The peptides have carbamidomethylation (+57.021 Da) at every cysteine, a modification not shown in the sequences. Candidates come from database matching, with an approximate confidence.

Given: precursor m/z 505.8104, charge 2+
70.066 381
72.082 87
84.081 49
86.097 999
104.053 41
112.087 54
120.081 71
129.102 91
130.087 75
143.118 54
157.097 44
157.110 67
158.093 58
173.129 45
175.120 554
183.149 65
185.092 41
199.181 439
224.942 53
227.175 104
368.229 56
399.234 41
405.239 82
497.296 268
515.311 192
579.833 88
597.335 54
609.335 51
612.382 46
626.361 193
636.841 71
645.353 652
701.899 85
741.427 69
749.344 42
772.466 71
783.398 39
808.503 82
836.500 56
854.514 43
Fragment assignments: 175.120: y1+ +R, 612.382: y5+, 741.427: y6+ +E, 854.514: y7+ +I, 399.234: b3+ +RIE, 626.361: b5+ +IN, 836.500: b7+ +PL, 157.110: y1-H2O+, 158.093: y1-NH3+, 368.229: y3-NH3+, 609.335: b5-NH3+, 808.503: a7+, 497.296: parent-NH3++, 70.066: imm(P), 86.097: imm(L/I), 112.087: imm(R-NH3)
What it could be:
1. RIEINPLR (prob. 99%)
Chemical formula: C44H79N15O12
Share of listed intensity explained: 53%
Protein's organism: Streptomyces peucetius
Order not shown by the fragments: I4-N5, P6-L7

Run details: Taxon: Streptomyces peucetius subsp. caesius. Proteins were cut into peptides with trypsin. Peptides were fragmented with HCD and the spectra were recorded on Q Exactive HF.